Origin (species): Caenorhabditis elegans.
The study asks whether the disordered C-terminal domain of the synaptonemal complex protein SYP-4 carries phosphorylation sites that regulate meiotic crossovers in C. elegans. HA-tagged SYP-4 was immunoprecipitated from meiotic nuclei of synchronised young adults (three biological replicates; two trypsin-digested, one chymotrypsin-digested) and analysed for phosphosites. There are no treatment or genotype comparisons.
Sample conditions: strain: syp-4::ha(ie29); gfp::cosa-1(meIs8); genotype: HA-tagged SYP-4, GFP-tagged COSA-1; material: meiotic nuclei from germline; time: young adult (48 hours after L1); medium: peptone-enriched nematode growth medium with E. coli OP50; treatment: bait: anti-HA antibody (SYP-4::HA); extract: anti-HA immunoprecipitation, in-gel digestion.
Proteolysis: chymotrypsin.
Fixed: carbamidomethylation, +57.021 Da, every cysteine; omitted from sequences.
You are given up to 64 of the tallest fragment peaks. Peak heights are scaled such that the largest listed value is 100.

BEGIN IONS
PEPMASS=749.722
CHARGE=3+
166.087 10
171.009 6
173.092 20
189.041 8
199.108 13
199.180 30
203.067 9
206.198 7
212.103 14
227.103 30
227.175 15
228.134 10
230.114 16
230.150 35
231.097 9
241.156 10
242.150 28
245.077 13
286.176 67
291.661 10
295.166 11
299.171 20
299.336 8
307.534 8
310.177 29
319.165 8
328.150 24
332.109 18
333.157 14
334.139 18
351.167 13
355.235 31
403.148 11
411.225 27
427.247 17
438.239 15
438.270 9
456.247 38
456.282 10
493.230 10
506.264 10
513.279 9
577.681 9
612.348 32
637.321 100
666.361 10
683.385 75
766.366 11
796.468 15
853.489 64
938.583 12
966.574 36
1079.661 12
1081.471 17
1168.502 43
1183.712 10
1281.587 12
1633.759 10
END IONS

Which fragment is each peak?
310.177 [y2], 411.225 [y3], 637.321 [y5], 319.165 [y5(2+)], 766.366 [y6], 1081.471 [y9], 1168.502 [y10], 1281.587 [y11], 513.279 [b6], 612.348 [b7], 683.385 [b8], 796.468 [b9], 853.489 [b10], 427.247 [b10(2+)], 966.574 [b11], 1079.661 [b12], 666.361 [b8-17], 938.583 [a11], 199.108 [int(EP-28)], 199.180 [int(LI-28)], 203.067 [int(SD)], 227.103 [int(EP)], 227.175 [int(LI)], 228.134 [int(AGV)], 230.150 [int(TK)], 231.097 [int(ET)], 242.150 [int(AIG)], 245.077 [int(DE)], 299.171 [int(AAGV)], 328.150 [int(PET)], 332.109 [int(SDE)], 355.235 [int(AIGL)], 403.148 [int(SDEA)], 456.247 [int(PETK)]

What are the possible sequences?
KNAAAGVAIGLISDEAEPETKY, probability 0.99

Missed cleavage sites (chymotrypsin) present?
1 found, after L11.

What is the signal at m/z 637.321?
The ion at m/z 637.321 is y5, corresponding to the last 5 residues (PETKY), charge 1+.